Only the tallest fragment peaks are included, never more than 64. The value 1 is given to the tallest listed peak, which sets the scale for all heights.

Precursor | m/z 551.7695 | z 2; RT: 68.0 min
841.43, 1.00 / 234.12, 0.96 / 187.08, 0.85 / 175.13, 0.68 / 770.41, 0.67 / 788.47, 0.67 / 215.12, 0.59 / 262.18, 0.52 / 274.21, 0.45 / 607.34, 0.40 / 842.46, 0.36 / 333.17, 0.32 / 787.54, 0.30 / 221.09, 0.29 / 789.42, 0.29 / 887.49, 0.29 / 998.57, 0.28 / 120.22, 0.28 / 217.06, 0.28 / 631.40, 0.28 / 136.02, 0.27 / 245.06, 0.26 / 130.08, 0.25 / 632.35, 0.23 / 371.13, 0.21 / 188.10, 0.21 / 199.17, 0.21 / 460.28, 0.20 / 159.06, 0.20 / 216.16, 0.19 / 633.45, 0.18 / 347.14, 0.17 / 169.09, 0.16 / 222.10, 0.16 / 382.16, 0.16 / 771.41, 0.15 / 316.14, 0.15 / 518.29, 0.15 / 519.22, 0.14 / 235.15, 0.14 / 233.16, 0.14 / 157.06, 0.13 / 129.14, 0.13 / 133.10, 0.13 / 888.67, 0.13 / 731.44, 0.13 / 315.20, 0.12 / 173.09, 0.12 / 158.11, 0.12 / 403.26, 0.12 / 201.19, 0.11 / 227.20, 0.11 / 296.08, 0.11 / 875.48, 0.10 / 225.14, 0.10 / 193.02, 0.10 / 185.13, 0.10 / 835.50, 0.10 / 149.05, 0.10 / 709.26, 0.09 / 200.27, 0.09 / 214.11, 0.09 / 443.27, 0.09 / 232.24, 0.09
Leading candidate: NFAYFIGDR (almost certain, 99%)
PTMs: none
Calculated monoisotopic mass: 1101.5243 Da
Error: +0.1 ppm
Intensity explained: 41%
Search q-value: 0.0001
Source protein: Glyoxalase II, GloB (MSMEI_1296, I7FXY9)
Species: Mycolicibacterium smegmatis
Precursor neutral mass: 1101.524 Da
Order not shown by the fragments: N1-F2, G7-D8
Ion assignments: y1 +R 175.13 | y3 +GD 347.14 | y4 +I 460.28 | y5 +F 607.34 | y6 +Y 770.41 | y7 +A 841.43 | b2 +NF 262.18 | b3 +A 333.17 | y4-NH3 443.27 | b2-NH3 245.06 | b3-H2O 315.20 | b3-NH3 316.14 | a2 234.12 | imm. F 120.22 | imm. Y 136.02 | y6 13C 771.41 | y7 13C 842.46

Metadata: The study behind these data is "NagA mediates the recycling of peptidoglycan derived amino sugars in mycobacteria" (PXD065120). Sample source (organism): Mycolicibacterium smegmatis. Sample details: material: whole cells; medium: Middlebrook 7H9; time: mid-exponential phase (OD600 0.8); genotype: nagA deletion mutant. Enzyme: trypsin. MS used: Orbitrap Fusion. Low-resolution MS/MS; allow 0.5 m/z on fragment masses.